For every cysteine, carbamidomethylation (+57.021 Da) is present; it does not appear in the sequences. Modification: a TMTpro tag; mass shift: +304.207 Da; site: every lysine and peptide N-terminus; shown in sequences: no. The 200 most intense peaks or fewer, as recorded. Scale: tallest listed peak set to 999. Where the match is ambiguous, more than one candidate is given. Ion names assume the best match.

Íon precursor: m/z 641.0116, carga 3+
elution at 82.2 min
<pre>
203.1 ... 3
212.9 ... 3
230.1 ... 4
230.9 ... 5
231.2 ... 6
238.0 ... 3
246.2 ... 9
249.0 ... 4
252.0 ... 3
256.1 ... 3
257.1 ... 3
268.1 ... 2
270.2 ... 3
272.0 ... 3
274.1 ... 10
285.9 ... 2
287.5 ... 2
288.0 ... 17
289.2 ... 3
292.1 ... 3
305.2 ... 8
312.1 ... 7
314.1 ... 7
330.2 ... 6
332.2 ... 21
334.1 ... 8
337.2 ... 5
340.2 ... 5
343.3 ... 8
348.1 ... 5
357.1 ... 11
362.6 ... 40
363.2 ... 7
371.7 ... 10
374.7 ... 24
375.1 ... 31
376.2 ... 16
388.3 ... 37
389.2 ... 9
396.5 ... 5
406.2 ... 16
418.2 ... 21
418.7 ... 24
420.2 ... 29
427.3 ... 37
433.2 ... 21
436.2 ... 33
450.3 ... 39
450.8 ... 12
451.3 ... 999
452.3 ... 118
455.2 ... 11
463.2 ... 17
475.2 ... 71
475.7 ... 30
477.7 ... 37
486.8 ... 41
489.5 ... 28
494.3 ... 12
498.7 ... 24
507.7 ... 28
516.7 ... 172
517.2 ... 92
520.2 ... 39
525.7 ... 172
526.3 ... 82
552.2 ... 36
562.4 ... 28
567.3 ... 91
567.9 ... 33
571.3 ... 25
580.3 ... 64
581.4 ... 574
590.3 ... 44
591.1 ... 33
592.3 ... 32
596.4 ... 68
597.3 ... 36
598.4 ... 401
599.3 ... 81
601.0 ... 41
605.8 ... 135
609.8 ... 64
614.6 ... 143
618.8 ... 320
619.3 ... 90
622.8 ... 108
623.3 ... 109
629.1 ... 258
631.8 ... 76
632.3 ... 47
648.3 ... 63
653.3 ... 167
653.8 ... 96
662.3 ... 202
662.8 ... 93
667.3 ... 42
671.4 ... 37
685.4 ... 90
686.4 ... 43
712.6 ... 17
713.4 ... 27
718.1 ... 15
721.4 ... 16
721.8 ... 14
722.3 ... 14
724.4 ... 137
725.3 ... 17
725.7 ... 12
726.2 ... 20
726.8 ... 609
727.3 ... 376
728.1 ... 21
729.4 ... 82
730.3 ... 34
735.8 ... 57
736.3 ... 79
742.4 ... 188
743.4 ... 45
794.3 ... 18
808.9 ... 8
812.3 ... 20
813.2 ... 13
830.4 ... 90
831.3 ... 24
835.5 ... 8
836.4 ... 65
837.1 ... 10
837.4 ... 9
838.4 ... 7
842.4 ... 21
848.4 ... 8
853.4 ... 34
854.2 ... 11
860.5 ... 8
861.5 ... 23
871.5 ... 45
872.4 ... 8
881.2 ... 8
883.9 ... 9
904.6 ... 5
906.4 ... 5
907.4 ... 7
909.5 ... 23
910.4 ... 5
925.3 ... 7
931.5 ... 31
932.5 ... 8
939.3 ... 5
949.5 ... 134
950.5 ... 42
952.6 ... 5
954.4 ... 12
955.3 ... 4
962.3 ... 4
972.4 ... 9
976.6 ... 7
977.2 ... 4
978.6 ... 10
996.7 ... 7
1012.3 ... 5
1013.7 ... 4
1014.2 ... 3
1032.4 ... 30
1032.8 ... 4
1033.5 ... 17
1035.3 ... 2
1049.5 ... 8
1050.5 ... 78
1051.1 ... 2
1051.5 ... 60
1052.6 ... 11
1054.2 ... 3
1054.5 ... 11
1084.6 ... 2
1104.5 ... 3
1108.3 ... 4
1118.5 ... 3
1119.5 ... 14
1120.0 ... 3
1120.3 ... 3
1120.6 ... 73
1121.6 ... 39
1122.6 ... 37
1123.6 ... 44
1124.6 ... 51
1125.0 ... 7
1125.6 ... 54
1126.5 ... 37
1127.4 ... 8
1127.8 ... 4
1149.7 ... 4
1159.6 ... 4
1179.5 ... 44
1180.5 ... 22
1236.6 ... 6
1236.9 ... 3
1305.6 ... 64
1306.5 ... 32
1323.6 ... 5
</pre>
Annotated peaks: 451.3 (y1 +K) | 598.4 (y2 +F) | 685.4 (y3 +S) | 742.4 (y4 +G) | 871.5 (y5 +E) | 436.2 (y5^2) | 486.8 (y6^2 +T) | 601.0 (y8^2 +DL) | 836.4 (b4) | 949.5 (b5 +L) | 1050.5 (b6 +T) | 525.7 (b6^2) | 1179.5 (b7 +E) | 590.3 (b7^2) | 618.8 (b8^2 +G) | 662.3 (b9^2 +S) | 580.3 (y2-H2O) | 667.3 (y3-H2O) | 724.4 (y4-H2O) | 931.5 (b5-H2O) | 516.7 (b6-H2O^2) | 653.3 (b9-H2O^2) | 726.8 (b10-H2O^2) | 581.4 (b7-H2O^2 or y2-NH3) | 452.3 (y1 M+1) | 599.3 (y2 M+1) | 686.4 (y3 M+1) | 725.3 (y4-H2O M+1) | 743.4 (y4 M+1) | 872.4 (y5 M+1) | 932.5 (b5-H2O M+1) | 950.5 (b5 M+1) | 1180.5 (b7 M+1)
Top hit: TWEDLTEGSFK - 0.99
PTMs: only the fixed ones; Elemental formula: C75[13C]14H135N15[15N]4O27; Explained intensity: 52%; Backbone bonds with an ion: 8 of 10; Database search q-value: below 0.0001; Protein's organism: Streptomyces formicae; Neutral mass: 1920.013 Da

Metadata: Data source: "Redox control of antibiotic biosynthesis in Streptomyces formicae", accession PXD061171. The specimen is from Streptomyces formicae. Conditions of this sample: material: whole-cell biomass; medium: SFM agar; time: 5 days growth. Proteins were subjected to digestion with trypsin. Instrument: Orbitrap Eclipse (fragmentation by CID). The fragment scans are low resolution (about ±0.5 m/z).